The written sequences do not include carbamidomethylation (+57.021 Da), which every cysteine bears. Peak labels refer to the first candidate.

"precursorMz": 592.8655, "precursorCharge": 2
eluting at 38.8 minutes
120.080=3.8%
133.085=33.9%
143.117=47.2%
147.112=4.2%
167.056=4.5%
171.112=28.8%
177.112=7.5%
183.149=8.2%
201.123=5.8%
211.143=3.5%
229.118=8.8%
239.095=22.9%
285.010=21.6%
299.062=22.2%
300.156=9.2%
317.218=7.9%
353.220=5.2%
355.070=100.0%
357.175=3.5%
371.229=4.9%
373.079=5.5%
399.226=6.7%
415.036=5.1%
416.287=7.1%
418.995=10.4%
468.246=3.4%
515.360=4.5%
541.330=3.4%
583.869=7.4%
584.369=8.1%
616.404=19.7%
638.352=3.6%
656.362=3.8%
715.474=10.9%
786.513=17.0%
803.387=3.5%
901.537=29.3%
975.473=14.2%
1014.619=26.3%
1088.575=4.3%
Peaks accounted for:
- a2, 143.117
- y1, 147.112
- b2, 171.112
- internal LDA, 300.156
- y3, 317.218
- a4, 371.229
- b4, 399.226
- y4, 416.287
- y5, 515.360
- precursor-H2O(2+), 583.869
- precursor-H2O(2+) 13C, 584.369
- y6, 616.404
- y7, 715.474
- y8, 786.513
- y9, 901.537
- y10, 1014.619
Call: AVLDAVTVVAVK
Confidence: confident
Competing matches: n/a
Theoretical neutral mass: 1183.7176 Da; Explained intensity: 44%; Backbone bonds with an ion: 9 of 11

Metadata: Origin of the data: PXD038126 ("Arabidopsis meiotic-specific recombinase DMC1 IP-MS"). The sample comes from Arabidopsis thaliana. Sample details: treatment: anti-FLAG immunoprecipitation. The peptides come from proteins digested with trypsin. Fragmentation by HCD; spectra measured on Orbitrap Fusion Lumos.